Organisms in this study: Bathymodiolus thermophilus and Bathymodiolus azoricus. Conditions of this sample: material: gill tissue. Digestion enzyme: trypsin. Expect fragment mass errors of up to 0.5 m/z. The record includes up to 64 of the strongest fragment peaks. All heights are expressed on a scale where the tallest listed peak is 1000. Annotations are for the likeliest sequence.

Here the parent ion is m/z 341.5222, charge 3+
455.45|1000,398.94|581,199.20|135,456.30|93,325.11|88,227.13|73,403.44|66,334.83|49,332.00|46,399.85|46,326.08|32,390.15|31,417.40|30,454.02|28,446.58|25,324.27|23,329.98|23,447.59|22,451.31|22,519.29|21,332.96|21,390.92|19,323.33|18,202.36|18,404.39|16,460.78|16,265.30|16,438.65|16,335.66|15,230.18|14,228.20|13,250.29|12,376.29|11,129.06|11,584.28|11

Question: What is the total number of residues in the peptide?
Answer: 8 amino acid residues.

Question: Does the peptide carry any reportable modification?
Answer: No modification to report.

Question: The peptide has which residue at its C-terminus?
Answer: Lysine, i.e. K.

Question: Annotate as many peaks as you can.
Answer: 199.20 = a2, 227.13 = b2, 324.27 = b3-NH3, 398.94 = y6(2+), 455.45 = y7(2+), 519.29 = y4

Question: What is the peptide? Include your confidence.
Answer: ILNYDKEK
Est. probability: 98%

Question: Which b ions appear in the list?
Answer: b2.

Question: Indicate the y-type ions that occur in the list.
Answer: y4, y6 and y7.